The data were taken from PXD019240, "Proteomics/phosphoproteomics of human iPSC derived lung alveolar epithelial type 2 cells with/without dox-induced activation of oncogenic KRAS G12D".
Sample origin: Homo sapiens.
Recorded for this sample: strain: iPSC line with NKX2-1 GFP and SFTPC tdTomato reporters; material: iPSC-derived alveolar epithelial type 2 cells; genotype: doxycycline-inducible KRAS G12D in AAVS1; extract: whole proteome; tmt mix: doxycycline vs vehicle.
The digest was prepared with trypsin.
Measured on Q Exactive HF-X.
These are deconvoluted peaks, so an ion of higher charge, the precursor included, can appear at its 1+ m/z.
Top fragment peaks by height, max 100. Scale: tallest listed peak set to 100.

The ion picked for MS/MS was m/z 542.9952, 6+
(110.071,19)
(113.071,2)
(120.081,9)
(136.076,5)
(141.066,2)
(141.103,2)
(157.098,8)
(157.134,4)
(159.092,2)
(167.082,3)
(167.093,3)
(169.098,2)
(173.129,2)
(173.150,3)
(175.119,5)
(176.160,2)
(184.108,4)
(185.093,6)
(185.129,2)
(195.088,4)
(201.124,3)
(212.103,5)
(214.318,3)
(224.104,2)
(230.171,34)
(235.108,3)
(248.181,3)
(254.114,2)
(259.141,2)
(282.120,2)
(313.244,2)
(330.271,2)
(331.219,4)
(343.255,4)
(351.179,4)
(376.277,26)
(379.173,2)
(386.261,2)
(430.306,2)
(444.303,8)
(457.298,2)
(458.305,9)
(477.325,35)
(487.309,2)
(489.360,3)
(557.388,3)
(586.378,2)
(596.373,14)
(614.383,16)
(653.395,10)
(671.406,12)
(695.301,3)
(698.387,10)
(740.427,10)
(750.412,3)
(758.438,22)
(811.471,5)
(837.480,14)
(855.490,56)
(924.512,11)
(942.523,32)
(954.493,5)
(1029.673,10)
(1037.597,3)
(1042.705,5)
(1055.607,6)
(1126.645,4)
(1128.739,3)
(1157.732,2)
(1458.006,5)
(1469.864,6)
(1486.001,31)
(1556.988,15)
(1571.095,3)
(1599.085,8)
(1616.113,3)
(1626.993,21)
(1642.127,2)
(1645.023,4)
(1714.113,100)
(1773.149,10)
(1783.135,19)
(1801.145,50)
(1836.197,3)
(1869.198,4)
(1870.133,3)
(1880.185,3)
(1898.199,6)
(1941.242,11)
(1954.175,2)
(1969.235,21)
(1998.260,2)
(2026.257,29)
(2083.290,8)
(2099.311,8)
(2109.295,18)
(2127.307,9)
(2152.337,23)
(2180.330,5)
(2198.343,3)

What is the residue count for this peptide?
It contains 23 residues.

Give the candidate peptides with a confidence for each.
[TMT6plex]-TILDK[TMT6plex]VK[TMT6plex]LDSPAGTALSPSGHTK[TMT6plex]
Estimated confidence: confident

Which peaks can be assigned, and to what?
immonium H	110.071
PA-CO internal	141.103
SP-CO internal	157.098
AL-CO internal	157.134
SP-H2O internal	167.082
GH-CO internal	167.093
PA internal	169.098
LS-CO internal	173.129
SP internal	185.093
AL internal	185.129
GH internal	195.088
LS internal	201.124
whole tag	230.171
SGH internal	282.120
b1	331.219
y1	376.277
PSGH internal	379.173
b2	444.303
y2	477.325
b3	557.388
LDK[TMT6plex] internal	586.378
y3-H2O	596.373
y3	614.383
y4-H2O	653.395
y4	671.406
y5-H2O	740.427
y5	758.438
y6-H2O	837.480
y6	855.490
y7-H2O	924.512
y7	942.523
b5	1029.673
y8-H2O	1037.597
y8	1055.607
y9	1126.645
b6	1128.739
a7	1458.006
b7	1486.001
a8	1571.095
b8	1599.085
b9	1714.113
a10	1773.149
b10-H2O	1783.135
b10	1801.145
b11-H2O	1880.185
b11	1898.199
a12	1941.242
b12	1969.235
a13	1998.260
b13	2026.257
a14	2099.311
b14-H2O	2109.295
b14	2127.307
b15-H2O	2180.330
b15	2198.343

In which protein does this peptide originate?
Pyrroline-5-carboxylate reductase 1, mitochondrial (PYCR1, P32322), residues 285 to 307.

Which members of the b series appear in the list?
b1, b2, b3, b5, b6, b7, b8, b9, b10, b11, b12, b13, b14 and b15.